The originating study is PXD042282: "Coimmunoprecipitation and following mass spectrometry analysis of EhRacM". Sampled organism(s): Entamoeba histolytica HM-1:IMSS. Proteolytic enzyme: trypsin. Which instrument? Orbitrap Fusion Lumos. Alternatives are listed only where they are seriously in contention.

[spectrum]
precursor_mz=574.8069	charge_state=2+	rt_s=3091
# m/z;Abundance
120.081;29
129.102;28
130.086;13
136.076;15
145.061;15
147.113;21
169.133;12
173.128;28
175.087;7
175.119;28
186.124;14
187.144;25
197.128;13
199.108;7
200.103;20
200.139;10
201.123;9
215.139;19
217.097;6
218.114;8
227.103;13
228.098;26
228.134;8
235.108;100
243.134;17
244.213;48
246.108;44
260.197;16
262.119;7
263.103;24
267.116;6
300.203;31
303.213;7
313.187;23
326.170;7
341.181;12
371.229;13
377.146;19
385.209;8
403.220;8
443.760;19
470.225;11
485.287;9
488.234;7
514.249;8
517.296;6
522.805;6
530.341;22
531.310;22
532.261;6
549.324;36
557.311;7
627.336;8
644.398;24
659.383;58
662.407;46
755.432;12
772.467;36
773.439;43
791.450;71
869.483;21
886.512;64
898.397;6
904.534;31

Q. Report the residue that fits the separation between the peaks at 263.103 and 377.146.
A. Spacing 114.043 -> asparagine (N), residue mass 114.043.

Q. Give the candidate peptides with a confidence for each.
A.
- DFNLENIKR 0.99

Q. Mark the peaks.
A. 235.108 [a2] | 886.512 [y7] | 659.383 [y5] | 772.467 [y6] | 120.081 [immonium F] | 175.119 [y1] | 263.103 [b2] | 530.341 [y4] | 869.483 [y7-17] | 377.146 [b3] | 443.760 [y7^2] | 303.213 [y2] | 517.296 [y8^2]

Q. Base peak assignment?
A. The signal at m/z 235.108 is annotated a2: the first 2 residues (DF), charge 1+, minus CO.

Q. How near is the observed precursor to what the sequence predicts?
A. Theoretical m/z = 574.8066, thus error = +0.6 ppm.

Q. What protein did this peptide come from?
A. 90 kDa heat shock protein, putative (EHI_163480, C4M3S9), residues 611 to 619.